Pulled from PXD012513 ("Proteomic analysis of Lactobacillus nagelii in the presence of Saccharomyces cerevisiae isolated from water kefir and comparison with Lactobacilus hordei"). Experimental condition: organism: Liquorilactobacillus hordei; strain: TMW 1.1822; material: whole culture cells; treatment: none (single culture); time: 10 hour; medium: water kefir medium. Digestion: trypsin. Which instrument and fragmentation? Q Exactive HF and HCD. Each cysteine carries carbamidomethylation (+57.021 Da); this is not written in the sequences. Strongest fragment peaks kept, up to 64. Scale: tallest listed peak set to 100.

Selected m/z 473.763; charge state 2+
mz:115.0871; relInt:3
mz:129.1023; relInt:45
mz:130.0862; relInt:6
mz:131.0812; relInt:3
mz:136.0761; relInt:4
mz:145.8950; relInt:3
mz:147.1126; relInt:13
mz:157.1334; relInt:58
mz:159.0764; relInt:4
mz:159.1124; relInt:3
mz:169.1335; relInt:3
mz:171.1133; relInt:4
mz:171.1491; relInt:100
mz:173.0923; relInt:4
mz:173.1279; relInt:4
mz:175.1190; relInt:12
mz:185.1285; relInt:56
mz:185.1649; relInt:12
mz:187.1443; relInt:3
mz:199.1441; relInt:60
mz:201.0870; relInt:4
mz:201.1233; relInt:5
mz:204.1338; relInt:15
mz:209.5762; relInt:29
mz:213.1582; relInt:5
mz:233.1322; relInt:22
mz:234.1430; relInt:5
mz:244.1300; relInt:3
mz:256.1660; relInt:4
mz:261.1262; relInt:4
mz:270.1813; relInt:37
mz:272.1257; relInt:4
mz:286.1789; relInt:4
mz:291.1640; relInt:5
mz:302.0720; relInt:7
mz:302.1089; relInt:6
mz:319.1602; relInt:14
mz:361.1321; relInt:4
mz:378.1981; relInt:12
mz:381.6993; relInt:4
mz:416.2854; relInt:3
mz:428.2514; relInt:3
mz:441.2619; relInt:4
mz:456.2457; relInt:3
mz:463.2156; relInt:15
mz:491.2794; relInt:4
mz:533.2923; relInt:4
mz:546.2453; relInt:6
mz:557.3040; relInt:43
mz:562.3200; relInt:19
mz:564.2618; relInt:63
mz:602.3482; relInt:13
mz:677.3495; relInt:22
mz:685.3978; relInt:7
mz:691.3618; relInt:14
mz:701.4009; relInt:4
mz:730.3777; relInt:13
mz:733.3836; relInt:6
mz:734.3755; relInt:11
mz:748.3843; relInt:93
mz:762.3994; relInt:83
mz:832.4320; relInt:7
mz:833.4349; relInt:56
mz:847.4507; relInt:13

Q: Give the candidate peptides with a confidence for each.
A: IAAEAISGSK
Probability: 99%

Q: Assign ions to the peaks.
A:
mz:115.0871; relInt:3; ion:unknown
mz:129.1023; relInt:45; ion:y1-H2O
mz:130.0862; relInt:6; ion:y1-NH3
mz:131.0812; relInt:3; ion:unknown
mz:136.0761; relInt:4; ion:unknown
mz:145.8950; relInt:3; ion:unknown
mz:147.1126; relInt:13; ion:y1
mz:157.1334; relInt:58; ion:a2
mz:159.0764; relInt:4; ion:unknown
mz:159.1124; relInt:3; ion:unknown
mz:169.1335; relInt:3; ion:unknown
mz:171.1133; relInt:4; ion:unknown
mz:171.1491; relInt:100; ion:unknown
mz:173.0923; relInt:4; ion:unknown
mz:173.1279; relInt:4; ion:unknown
mz:175.1190; relInt:12; ion:unknown
mz:185.1285; relInt:56; ion:b2
mz:185.1649; relInt:12; ion:unknown
mz:187.1443; relInt:3; ion:unknown
mz:199.1441; relInt:60; ion:unknown
mz:201.0870; relInt:4; ion:unknown
mz:201.1233; relInt:5; ion:unknown
mz:204.1338; relInt:15; ion:unknown
mz:209.5762; relInt:29; ion:unknown
mz:213.1582; relInt:5; ion:unknown
mz:233.1322; relInt:22; ion:unknown
mz:234.1430; relInt:5; ion:y2
mz:244.1300; relInt:3; ion:unknown
mz:256.1660; relInt:4; ion:b3
mz:261.1262; relInt:4; ion:unknown
mz:270.1813; relInt:37; ion:unknown
mz:272.1257; relInt:4; ion:AAE internal
mz:286.1789; relInt:4; ion:unknown
mz:291.1640; relInt:5; ion:y3
mz:302.0720; relInt:7; ion:unknown
mz:302.1089; relInt:6; ion:unknown
mz:319.1602; relInt:14; ion:unknown
mz:361.1321; relInt:4; ion:unknown
mz:378.1981; relInt:12; ion:y4
mz:381.6993; relInt:4; ion:y8²⁺
mz:416.2854; relInt:3; ion:unknown
mz:428.2514; relInt:3; ion:a5
mz:441.2619; relInt:4; ion:unknown
mz:456.2457; relInt:3; ion:b5
mz:463.2156; relInt:15; ion:unknown
mz:491.2794; relInt:4; ion:y5
mz:533.2923; relInt:4; ion:unknown
mz:546.2453; relInt:6; ion:unknown
mz:557.3040; relInt:43; ion:unknown
mz:562.3200; relInt:19; ion:y6
mz:564.2618; relInt:63; ion:unknown
mz:602.3482; relInt:13; ion:unknown
mz:677.3495; relInt:22; ion:unknown
mz:685.3978; relInt:7; ion:unknown
mz:691.3618; relInt:14; ion:y7
mz:701.4009; relInt:4; ion:unknown
mz:730.3777; relInt:13; ion:unknown
mz:733.3836; relInt:6; ion:unknown
mz:734.3755; relInt:11; ion:unknown
mz:748.3843; relInt:93; ion:unknown
mz:762.3994; relInt:83; ion:y8
mz:832.4320; relInt:7; ion:unknown
mz:833.4349; relInt:56; ion:y9
mz:847.4507; relInt:13; ion:unknown

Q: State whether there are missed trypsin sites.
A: No missed sites.

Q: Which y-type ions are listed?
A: y1, y2, y3, y4, y5, y6, y7, y8 and y9.

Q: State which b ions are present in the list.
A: b2, b3 and b5.

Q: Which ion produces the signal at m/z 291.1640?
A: That peak, m/z 291.1640, is y3: the last 3 residues (GSK), charge 1+.